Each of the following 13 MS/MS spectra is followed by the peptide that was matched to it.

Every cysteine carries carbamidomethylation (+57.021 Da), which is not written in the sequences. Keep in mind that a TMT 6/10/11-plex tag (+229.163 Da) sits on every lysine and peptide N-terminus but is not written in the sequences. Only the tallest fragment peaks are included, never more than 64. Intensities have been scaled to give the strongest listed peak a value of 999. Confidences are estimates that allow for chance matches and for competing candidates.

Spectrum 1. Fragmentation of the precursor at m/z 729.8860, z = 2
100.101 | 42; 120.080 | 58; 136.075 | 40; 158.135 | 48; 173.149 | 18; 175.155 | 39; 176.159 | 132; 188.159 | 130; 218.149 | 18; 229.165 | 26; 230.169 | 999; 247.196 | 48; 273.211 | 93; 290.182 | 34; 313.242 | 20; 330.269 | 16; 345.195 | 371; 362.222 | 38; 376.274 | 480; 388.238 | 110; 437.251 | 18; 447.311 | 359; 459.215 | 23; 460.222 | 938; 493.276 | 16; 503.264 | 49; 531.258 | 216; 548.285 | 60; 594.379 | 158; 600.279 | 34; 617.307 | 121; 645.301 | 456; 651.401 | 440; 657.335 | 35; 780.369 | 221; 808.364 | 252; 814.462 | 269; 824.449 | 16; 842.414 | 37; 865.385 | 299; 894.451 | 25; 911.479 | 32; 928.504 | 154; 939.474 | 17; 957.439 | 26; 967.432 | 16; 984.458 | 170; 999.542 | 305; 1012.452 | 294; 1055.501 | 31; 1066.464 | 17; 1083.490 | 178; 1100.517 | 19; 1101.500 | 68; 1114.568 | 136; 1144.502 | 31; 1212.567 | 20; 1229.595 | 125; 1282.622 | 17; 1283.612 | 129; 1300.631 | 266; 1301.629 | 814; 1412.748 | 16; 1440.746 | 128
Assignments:
120.080 imm F
136.075 imm Y
230.169 intact tag
345.195 b1
376.274 y1
447.311 y2
460.222 b2
503.264 a3
531.258 b3
594.379 y3
617.307 a4
645.301 b4
651.401 y4
780.369 a5
808.364 b5
814.462 y5
865.385 b6
911.479 y6-NH3
928.504 y6
984.458 a7
999.542 y7
1012.452 b7
1055.501 a8
1066.464 b8-NH3
1083.490 b8
1114.568 y8
Match: DDANYGFAK
Reliability: 99%
PTMs: only the fixed ones
Mass error: +1.2 ppm
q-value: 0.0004

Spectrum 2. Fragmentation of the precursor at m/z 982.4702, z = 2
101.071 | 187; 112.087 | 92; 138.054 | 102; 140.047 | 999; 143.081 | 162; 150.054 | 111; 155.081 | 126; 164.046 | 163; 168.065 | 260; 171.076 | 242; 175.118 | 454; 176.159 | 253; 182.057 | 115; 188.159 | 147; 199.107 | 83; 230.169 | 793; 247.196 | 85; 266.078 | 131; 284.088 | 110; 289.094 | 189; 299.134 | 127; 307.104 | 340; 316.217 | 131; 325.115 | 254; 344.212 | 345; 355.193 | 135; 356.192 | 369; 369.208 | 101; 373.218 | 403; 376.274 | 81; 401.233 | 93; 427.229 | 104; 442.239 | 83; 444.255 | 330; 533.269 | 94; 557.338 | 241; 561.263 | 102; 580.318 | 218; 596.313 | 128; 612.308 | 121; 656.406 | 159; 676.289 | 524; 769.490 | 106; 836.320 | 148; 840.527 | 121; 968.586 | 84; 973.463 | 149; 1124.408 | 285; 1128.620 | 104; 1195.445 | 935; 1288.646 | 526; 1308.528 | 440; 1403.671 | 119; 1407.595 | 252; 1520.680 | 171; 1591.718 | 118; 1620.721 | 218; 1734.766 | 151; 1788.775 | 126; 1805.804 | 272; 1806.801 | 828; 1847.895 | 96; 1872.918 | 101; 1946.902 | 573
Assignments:
101.071 imm Q
112.087 imm R-NH3
175.118 y1
199.107 internal PT
230.169 intact tag
289.094 internal CQ
316.217 a1
344.212 b1
356.192 y3-NH3
373.218 y3
401.233 b2
427.229 y4-NH3
444.255 y4
533.269 a3
557.338 y5
561.263 b3
656.406 y6
676.289 b4
769.490 y7
836.320 b5
840.527 y8
968.586 y9
973.463 parent-H2O 2+
1124.408 b7
1128.620 y10
1195.445 b8
1288.646 y11
1308.528 b9
1403.671 y12
1407.595 b10
1520.680 b11
1591.718 b12
1620.721 y14
Match: NGCDCCQALVLAPTR
Reliability: 99%
PTMs: only the fixed ones
Mass error: -0.9 ppm
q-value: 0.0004

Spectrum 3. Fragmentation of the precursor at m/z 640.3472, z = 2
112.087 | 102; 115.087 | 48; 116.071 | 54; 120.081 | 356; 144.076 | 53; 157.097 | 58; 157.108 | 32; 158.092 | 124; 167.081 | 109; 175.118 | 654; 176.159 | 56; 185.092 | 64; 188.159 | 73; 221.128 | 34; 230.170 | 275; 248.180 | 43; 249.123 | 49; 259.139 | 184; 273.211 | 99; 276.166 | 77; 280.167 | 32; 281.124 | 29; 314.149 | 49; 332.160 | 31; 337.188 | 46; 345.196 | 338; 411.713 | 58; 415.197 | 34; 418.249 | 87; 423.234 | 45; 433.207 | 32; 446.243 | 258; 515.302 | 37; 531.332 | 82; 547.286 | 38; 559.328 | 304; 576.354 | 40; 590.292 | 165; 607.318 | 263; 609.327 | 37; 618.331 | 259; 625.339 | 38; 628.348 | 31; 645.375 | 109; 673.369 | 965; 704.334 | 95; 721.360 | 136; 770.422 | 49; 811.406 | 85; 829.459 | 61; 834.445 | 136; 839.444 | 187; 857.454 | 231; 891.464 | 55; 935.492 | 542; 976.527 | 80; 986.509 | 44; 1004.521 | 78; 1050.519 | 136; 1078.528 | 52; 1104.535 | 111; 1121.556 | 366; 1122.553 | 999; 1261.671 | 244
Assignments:
112.087 imm R-NH3
120.081 imm F
157.097 internal PS-CO
157.108 y1-H2O
158.092 y1-NH3
167.081 internal PS-H2O
175.118 y1
185.092 internal PS
221.128 internal FT-CO
230.170 intact tag
249.123 internal FT
259.139 y2-NH3
276.166 y2
314.149 internal PSF-H2O
332.160 internal PSF
345.196 b1
418.249 a2
423.234 y3
433.207 internal PSFT
446.243 b2
531.332 a3
559.328 b3
590.292 y5-NH3
607.318 y5
645.375 a4
673.369 b4
704.334 y6-NH3
721.360 y6
770.422 b5
829.459 a6
834.445 y7
839.444 b6-H2O
857.454 b6
935.492 y8
976.527 a7
986.509 b7-H2O
1004.521 b7
Match: DTLNPSFTR
Reliability: 99%
PTMs: only the fixed ones
Mass error: +2.1 ppm
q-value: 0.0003

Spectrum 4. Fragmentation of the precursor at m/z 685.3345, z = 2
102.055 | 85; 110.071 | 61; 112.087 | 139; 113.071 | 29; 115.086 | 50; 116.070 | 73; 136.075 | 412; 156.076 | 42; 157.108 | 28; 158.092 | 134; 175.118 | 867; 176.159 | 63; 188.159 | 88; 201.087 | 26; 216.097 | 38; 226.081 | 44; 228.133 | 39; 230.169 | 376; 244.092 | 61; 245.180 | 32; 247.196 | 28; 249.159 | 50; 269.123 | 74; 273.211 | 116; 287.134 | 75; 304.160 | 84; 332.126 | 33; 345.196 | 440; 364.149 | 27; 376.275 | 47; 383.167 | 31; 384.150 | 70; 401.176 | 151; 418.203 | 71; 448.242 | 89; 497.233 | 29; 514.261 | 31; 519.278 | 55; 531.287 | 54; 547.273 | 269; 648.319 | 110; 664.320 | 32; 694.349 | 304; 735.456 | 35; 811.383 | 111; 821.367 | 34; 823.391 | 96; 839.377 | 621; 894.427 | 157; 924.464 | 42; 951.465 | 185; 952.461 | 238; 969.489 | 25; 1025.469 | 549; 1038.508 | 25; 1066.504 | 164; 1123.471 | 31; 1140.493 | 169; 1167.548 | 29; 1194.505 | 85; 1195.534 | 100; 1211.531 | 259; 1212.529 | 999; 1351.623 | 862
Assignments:
102.055 imm E
112.087 imm R-NH3
136.075 imm Y
157.108 y1-H2O
158.092 y1-NH3
175.118 y1
201.087 internal AE
216.097 internal NE-CO
226.081 internal NE-H2O
228.133 internal LN
230.169 intact tag
244.092 internal NE
287.134 y2-NH3
304.160 y2
332.126 internal MAE
345.196 b1
364.149 internal AEY
401.176 y3-NH3
418.203 y3
448.242 a2
514.261 y4-NH3
519.278 a3
531.287 y4
547.273 b3
694.349 y5
811.383 a5
821.367 b5-H2O
823.391 y6
839.377 b5
894.427 y7
924.464 a6
952.461 b6
1025.469 y8
1038.508 a7
1066.504 b7
Match: DMAEYLNER
Reliability: 99%
PTMs: only the fixed ones
Mass error: -0.2 ppm
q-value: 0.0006

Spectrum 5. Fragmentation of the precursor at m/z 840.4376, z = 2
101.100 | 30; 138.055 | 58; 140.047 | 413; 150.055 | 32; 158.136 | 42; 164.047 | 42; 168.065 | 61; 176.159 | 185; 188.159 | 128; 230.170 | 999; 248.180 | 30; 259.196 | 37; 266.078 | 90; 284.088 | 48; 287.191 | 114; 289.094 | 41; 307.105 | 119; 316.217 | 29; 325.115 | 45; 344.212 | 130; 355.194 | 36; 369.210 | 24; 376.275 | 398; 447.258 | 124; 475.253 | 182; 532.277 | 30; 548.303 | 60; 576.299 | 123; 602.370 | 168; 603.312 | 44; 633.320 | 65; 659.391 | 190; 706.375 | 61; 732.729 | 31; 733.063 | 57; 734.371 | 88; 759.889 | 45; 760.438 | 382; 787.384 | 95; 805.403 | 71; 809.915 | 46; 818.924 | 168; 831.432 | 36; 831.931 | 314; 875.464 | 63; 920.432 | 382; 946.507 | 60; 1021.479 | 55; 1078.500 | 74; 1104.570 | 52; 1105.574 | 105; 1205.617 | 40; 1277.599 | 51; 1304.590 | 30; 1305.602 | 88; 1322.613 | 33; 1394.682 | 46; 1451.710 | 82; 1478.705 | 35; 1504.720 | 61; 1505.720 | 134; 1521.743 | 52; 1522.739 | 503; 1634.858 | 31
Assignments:
230.170 intact tag
259.196 a1
287.191 b1
316.217 a2
344.212 b2
376.275 y1
447.258 a3
475.253 b3
548.303 a4
576.299 b4
602.370 y3
603.312 y10 2+
633.320 b5
659.391 y4
706.375 a6
734.371 b6
760.438 y5
805.403 b7
831.432 parent-H2O 2+
875.464 y6
920.432 b8
946.507 y7
1021.479 b9
1078.500 b10
1104.570 y9
1205.617 y10
1304.590 b12
Match: GGMTGTADTGPEK
Reliability: 99%
PTMs: only the fixed ones
Mass error: +0.3 ppm
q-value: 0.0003

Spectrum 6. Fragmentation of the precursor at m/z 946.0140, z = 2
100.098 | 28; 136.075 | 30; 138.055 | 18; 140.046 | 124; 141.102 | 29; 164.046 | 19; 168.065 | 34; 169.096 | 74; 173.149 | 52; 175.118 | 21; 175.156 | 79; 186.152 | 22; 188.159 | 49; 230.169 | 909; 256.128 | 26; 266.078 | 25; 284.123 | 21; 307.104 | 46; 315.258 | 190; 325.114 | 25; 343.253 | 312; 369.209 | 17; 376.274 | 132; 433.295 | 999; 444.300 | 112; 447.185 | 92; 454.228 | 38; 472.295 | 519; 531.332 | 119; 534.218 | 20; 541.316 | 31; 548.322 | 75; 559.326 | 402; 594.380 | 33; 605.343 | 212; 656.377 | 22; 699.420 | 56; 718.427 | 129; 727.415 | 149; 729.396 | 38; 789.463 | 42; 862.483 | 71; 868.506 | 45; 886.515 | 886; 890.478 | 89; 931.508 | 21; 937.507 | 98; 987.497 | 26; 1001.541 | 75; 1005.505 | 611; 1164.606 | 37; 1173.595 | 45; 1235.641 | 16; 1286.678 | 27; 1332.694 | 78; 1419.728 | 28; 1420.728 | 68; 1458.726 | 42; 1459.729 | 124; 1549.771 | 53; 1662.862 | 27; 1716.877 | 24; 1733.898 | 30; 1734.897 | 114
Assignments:
136.075 imm Y
141.102 internal PA-CO
169.096 internal PA
230.169 intact tag
256.128 internal SPA
284.123 internal DPA
315.258 a1
343.253 b1
376.274 y1
433.295 y2
444.300 a2
447.185 internal PAYD
454.228 internal PALGD
472.295 b2
531.332 a3
541.316 b3-H2O
548.322 y3
559.326 b3
605.343 y4
656.377 b4
699.420 a5
718.427 y5
727.415 b5
789.463 y6
862.483 a6
868.506 y7-H2O
886.515 y7
890.478 b6
987.497 b7-H2O
1001.541 y8
1005.505 b7
1164.606 y9
1173.595 b9
1235.641 y10
1286.678 b10
1332.694 y11
1419.728 y12
1458.726 b12
Match: LESPAYDPALGDGK
Reliability: 99%
PTMs: only the fixed ones
Mass error: -0.3 ppm
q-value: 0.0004

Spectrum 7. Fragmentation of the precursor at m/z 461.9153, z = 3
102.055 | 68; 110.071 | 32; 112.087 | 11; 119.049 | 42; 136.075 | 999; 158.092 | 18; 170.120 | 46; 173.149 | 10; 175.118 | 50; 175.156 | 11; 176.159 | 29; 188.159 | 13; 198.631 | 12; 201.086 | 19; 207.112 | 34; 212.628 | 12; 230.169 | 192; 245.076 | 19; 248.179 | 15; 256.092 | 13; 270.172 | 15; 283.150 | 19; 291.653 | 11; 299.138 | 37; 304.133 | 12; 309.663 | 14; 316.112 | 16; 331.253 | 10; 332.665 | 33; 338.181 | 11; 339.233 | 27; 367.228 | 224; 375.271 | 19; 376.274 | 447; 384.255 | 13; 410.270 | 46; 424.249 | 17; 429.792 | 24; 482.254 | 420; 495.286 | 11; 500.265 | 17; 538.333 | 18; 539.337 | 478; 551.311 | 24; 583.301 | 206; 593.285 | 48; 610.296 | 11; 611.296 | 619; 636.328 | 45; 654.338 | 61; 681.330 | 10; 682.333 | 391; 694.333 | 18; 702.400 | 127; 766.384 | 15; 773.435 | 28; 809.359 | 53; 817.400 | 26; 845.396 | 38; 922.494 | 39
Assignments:
102.055 imm E
110.071 imm H
136.075 imm Y
201.086 internal EA
230.169 intact tag
245.076 internal DE
270.172 y2 2+
316.112 internal DEA
332.665 b4-H2O 2+
339.233 a1
367.228 b1
376.274 y1
482.254 b2
539.337 y2
583.301 a3
593.285 b3-H2O
611.296 b3
654.338 a4
682.333 b4
702.400 y3
773.435 y4
817.400 a5
845.396 b5
Match: HDEAYYK
Reliability: 99%
PTMs: only the fixed ones
Mass error: +0.3 ppm
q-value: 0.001

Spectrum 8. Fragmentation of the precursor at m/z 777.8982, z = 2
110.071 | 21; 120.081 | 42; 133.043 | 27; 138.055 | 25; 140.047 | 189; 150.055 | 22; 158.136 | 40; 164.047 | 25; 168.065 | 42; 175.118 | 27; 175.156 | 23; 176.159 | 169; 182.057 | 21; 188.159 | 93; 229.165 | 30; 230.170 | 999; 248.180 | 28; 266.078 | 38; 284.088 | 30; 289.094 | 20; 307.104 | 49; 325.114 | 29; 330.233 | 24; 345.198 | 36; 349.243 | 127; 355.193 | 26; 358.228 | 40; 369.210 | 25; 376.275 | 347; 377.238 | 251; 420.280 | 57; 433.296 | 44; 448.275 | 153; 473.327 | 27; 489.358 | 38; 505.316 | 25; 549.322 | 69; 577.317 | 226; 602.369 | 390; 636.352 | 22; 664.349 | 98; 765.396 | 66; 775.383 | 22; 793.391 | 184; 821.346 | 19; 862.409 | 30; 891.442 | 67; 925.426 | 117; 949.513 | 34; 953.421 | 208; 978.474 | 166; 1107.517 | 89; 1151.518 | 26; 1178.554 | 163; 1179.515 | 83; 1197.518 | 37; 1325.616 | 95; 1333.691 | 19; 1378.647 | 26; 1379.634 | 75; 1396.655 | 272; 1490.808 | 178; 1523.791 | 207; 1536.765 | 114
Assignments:
120.081 imm F
133.043 imm C(cam)
230.170 intact tag
349.243 a1
376.275 y1
377.238 b1
420.280 a2
448.275 b2
505.316 y2
549.322 a3
577.317 b3
602.369 y3
636.352 a4
664.349 b4
765.396 a5
775.383 b5-H2O
793.391 b5
891.442 y5
925.426 a6
953.421 b6
978.474 y6
1107.517 y7
1151.518 a8
1178.554 y8
1179.515 b8
Match: FAESECPEK
Reliability: 99%
PTMs: only the fixed ones
Mass error: +1.1 ppm
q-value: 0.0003

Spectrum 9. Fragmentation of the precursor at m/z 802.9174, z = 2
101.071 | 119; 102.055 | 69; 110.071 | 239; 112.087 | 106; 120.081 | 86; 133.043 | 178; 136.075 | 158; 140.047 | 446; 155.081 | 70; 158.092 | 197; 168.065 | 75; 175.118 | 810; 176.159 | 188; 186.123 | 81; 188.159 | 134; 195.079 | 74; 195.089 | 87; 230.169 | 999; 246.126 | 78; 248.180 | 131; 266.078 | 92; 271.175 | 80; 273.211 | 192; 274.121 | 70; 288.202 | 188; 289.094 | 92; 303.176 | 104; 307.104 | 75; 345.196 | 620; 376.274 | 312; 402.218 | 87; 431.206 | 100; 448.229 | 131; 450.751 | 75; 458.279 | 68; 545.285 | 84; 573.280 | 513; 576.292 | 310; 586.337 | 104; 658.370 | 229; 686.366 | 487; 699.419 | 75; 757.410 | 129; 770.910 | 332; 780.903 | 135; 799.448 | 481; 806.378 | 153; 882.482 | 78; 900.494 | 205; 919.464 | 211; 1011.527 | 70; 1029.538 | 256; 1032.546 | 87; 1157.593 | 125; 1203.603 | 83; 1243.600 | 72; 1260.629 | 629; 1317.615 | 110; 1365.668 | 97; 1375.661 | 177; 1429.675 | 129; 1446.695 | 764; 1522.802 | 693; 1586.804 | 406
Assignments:
101.071 imm Q
102.055 imm E
112.087 imm R-NH3
133.043 imm C(cam)
158.092 y1-NH3
175.118 y1
230.169 intact tag
246.126 internal CL-CO
271.175 y2-NH3
274.121 internal CL
288.202 y2
289.094 internal QC
345.196 b1
402.218 b2
431.206 y3-NH3
448.229 y3
545.285 a4
573.280 b4
576.292 y4
658.370 a5
686.366 b5
799.448 b6
806.378 y6
882.482 b7-H2O
900.494 b7
919.464 y7
1011.527 b8-H2O
1029.538 b8
1032.546 y8
1157.593 b9
1203.603 y10
1243.600 y11-NH3
1260.629 y11
1317.615 b10
Match: DGGNILTEQCLR
Reliability: 99%
PTMs: only the fixed ones
Mass error: +0.7 ppm
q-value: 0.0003

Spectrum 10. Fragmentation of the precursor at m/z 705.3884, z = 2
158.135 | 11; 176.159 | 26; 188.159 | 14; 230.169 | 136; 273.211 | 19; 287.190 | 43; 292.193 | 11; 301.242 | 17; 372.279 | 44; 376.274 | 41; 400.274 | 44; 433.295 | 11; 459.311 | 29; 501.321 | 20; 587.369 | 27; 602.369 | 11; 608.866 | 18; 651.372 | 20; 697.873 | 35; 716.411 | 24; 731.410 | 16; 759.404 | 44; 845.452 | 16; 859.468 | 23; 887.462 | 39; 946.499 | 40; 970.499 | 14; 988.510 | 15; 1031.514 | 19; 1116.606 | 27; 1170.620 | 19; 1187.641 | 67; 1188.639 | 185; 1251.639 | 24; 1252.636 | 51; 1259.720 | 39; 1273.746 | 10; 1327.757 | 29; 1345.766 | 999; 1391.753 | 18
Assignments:
230.169 intact tag
287.190 b1
372.279 a2
376.274 y1
400.274 b2
459.311 y2-CH4SO
501.321 b3
587.369 y3-CH4SO
651.372 y3
716.411 y4-CH4SO
731.410 a5
759.404 b5
845.452 y5-CH4SO
859.468 a6
887.462 b6
946.499 y6-CH4SO
970.499 b7-CH4SO
Match: GITEEQM(ox)K
Reliability: 90%
PTMs: oxidation on M7
Mass error: -1.1 ppm
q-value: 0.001

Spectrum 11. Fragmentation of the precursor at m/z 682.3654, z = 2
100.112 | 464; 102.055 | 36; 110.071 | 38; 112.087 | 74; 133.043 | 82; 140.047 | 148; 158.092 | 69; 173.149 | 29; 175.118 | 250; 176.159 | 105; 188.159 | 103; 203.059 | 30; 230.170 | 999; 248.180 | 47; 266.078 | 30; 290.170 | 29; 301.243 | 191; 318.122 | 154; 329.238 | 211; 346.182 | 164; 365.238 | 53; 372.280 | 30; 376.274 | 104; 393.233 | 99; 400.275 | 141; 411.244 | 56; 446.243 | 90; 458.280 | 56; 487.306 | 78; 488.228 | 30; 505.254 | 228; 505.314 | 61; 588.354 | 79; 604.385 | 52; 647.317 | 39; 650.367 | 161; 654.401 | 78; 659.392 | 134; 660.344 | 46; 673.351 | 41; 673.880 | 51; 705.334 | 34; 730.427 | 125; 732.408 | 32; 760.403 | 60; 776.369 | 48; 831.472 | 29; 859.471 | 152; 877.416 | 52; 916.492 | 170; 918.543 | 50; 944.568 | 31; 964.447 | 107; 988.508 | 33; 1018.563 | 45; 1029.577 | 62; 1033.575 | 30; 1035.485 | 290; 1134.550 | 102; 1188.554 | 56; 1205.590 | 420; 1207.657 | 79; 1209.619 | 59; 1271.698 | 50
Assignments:
102.055 imm E
112.087 imm R-NH3
133.043 imm C(cam)
158.092 y1-NH3
175.118 y1
230.170 intact tag
301.243 a1
318.122 y2-NH3
329.238 b1
372.280 a2
400.275 b2
487.306 b3
488.228 y4-NH3
505.254 y4
588.354 b4
659.392 b5
673.351 parent-H2O 2+
705.334 y6
730.427 b6
776.369 y7
831.472 a7
859.471 b7
877.416 y8
916.492 b8
964.447 y9
1029.577 b9
1035.485 y10
Match: VASTAAEGLCR
Reliability: 99%
PTMs: only the fixed ones
Mass error: +2.5 ppm
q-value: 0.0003

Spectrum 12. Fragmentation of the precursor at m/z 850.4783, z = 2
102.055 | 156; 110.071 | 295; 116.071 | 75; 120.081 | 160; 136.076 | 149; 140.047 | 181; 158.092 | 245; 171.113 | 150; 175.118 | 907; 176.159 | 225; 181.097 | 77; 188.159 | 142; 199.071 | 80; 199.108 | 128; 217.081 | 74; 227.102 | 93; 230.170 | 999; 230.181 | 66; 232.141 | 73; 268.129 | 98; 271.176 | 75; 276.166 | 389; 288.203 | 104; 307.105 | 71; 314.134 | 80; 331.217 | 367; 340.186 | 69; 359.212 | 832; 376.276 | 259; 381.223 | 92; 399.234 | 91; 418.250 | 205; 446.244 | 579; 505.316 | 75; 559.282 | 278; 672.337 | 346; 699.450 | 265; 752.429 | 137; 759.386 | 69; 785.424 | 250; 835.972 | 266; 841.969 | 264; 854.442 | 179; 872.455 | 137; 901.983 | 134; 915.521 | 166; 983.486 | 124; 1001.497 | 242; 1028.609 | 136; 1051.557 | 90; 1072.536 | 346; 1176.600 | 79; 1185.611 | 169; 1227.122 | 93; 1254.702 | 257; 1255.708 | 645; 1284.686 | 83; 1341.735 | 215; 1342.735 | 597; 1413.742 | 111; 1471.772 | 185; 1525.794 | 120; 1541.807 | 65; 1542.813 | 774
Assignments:
102.055 imm E
158.092 y1-NH3
175.118 y1
199.071 internal SE-H2O
199.108 internal PE-CO
217.081 internal SE
227.102 internal PE
230.170 intact tag
271.176 y2-NH3
288.203 y2
314.134 internal SPE
331.217 a1
340.186 internal PEI
359.212 b1
399.234 y3-NH3
418.250 a2
446.244 b2
672.337 b4
699.450 y6
785.424 b5
854.442 b6-H2O
872.455 b6
915.521 y8
983.486 b7-H2O
1001.497 b7
1028.609 y9
1072.536 b8
1185.611 b9
1254.702 y11
1284.686 b10
1341.735 y12
Match: ESPEISEALVQLR
Reliability: 99%
PTMs: only the fixed ones
Mass error: +3.8 ppm
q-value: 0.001

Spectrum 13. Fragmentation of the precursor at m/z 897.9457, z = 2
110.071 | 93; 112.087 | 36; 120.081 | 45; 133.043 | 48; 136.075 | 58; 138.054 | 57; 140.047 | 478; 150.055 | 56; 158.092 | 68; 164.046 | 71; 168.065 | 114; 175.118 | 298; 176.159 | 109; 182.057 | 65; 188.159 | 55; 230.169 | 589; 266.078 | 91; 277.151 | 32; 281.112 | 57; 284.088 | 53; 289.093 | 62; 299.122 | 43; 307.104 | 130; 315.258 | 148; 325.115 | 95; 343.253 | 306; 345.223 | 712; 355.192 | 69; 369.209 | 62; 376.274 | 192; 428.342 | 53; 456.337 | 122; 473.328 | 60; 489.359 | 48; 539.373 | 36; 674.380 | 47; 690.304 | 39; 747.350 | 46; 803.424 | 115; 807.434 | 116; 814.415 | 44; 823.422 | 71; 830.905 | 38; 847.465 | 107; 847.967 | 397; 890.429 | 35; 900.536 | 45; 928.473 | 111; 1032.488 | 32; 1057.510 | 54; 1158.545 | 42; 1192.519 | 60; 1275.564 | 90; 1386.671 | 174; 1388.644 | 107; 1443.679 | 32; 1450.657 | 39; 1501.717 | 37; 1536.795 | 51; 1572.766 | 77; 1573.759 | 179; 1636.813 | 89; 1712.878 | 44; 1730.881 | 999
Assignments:
112.087 imm R-NH3
133.043 imm C(cam)
158.092 y1-NH3
175.118 y1
230.169 intact tag
315.258 a1
343.253 b1
345.223 y3
428.342 a2
456.337 b2
539.373 b3-CH4SO
674.380 y6
803.424 y7
928.473 b6-CH4SO
1032.488 y9
1057.510 b7-CH4SO
1192.519 y10
1275.564 y11-CH4SO
1386.671 b10-CH4SO
1388.644 y12-CH4SO
1450.657 b10
Match: LLM(ox)CNDETLDGIR
Reliability: 99%
PTMs: oxidation on M3
Mass error: -4.8 ppm
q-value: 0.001

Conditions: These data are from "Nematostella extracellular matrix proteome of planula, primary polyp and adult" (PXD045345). Sample: Nematostella vectensis. Proteolytic enzyme: trypsin. These spectra were measured on Q Exactive.